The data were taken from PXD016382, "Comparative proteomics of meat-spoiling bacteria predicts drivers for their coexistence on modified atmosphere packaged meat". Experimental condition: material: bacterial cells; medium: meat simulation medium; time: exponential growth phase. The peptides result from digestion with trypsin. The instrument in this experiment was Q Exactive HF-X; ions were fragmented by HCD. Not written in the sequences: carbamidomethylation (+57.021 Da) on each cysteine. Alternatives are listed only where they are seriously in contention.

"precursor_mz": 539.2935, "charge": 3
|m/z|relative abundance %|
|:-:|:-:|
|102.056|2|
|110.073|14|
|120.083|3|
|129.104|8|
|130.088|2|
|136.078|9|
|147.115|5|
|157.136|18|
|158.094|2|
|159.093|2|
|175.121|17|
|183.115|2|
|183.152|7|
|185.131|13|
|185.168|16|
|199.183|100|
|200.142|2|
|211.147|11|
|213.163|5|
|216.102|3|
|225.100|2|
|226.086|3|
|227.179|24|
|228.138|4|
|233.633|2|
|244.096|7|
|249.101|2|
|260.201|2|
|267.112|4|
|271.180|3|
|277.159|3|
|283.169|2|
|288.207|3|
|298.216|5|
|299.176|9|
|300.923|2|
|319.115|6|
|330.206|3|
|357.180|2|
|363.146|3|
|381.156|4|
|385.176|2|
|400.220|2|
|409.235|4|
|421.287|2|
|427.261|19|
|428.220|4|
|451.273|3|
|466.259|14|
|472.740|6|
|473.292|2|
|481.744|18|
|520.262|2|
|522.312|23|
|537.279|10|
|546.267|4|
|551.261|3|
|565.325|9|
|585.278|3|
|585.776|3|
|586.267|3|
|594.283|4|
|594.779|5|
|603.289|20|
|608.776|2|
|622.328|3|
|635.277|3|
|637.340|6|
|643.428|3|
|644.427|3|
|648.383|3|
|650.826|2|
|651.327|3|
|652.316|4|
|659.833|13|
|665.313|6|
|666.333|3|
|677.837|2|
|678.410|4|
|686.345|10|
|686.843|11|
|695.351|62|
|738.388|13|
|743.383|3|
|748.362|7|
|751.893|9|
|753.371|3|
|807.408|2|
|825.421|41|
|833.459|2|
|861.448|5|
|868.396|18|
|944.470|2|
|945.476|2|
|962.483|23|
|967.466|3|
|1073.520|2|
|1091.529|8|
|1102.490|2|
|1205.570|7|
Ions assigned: 102.056 (imm(E)), 110.073 (imm(H)), 136.078 (imm(Y)), 157.136 (internal IA-CO), 158.094 (y_1-NH3), 175.121 (y_1), 185.131 (internal IA), 199.183 (a_2), 200.142 (internal LN-CO), 216.102 (internal NE-CO), 225.100 (internal HS), 226.086 (internal NE-H2O), 227.179 (b_2), 228.138 (internal LN), 244.096 (internal NE), 249.101 (internal EH-H2O), 267.112 (internal EH), 271.180 (y_2-NH3), 277.159 (internal YL), 288.207 (y_2), 298.216 (b_3), 299.176 (internal ALN), 357.180 (internal LNE), 363.146 (internal NEH-H2O), 381.156 (internal NEH), 428.220 (internal ALNE), 451.273 (y_3), 472.740 (y_8-H2O^2), 481.744 (y_8^2), 522.312 (y_4), 546.267 (y_9^2), 594.283 (y_10-H2O^2), 594.779 (y_10-NH3^2), 603.289 (y_10^2), 637.340 (y_5), 650.826 (y_11-H2O^2), 651.327 (y_11-H2O^2 isotope), 659.833 (y_11^2), 686.345 (y_12-H2O^2), 686.843 (y_12-NH3^2), 695.351 (y_12^2), 738.388 (y_6), 743.383 (y_13-NH3^2), 751.893 (y_13^2), 807.408 (y_7-H2O), 825.421 (y_7), 944.470 (y_8-H2O), 945.476 (y_8-H2O isotope), 962.483 (y_8), 1073.520 (y_9-H2O), 1091.529 (y_9), 1205.570 (y_10)
Top hit: LIALNEHSTDAYLR [0.99]
Calculated mass: 1614.8366 Da; Explained intensity: 70%; Bonds covered: 13 of 13; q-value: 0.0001; Protein match: Holliday junction branch migration complex subunit RuvA (ruvA, A0A2R8A208); Protein positions: 182-195; Taxon: Carnobacterium divergens; Order not shown by the fragments: none